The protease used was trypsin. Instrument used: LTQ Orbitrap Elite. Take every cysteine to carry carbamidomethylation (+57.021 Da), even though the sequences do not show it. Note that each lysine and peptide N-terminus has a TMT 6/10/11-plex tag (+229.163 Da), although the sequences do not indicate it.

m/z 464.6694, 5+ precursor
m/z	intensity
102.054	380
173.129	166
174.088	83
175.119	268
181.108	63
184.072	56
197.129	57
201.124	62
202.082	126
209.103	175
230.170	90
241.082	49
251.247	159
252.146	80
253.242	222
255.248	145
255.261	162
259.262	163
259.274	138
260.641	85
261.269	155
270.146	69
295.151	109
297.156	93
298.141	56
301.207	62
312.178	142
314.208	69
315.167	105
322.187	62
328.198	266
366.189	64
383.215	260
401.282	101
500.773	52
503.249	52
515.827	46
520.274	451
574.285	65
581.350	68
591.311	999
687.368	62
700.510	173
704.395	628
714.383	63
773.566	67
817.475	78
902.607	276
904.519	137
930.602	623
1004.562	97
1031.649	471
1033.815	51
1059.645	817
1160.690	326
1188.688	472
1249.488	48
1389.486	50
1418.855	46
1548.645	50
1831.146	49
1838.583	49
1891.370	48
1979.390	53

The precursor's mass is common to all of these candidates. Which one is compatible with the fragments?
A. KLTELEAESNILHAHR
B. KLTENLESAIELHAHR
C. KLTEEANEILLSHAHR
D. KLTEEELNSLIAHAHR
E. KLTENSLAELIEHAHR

Answer: D, KLTEEELNSLIAHAHR. How many b and y ions match? 9 for A, 9 for B, 10 for C, 14 for D and 9 for E.

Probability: 0.99
Peak identities: {"imm E": 102.054, "internal SL-CO": 173.129, "internal NS-CO": 174.088, "y1": 175.119, "internal AH-CO": 181.108, "internal NS-H2O": 184.072, "internal SL": 201.124, "internal NS": 202.082, "internal AH": 209.103, "tag ion": 230.170, "y4^2": 260.641, "y2-NH3": 295.151, "internal LNS-H2O": 297.156, "y2": 312.178, "internal SLI": 314.208, "internal LNS": 315.167, "internal IAH": 322.187, "y3-NH3": 366.189, "y3": 383.215, "b3^2": 401.282, "y9-H2O^2": 500.773, "y4-NH3": 503.249, "y4": 520.274, "y5-NH3": 574.285, "y5": 591.311, "y6-NH3": 687.368, "b2": 700.510, "y6": 704.395, "a3": 773.566, "y7": 817.475, "a4": 902.607, "y8": 904.519, "b4": 930.602, "a5": 1031.649, "b5": 1059.645, "a6": 1160.690, "b6": 1188.688}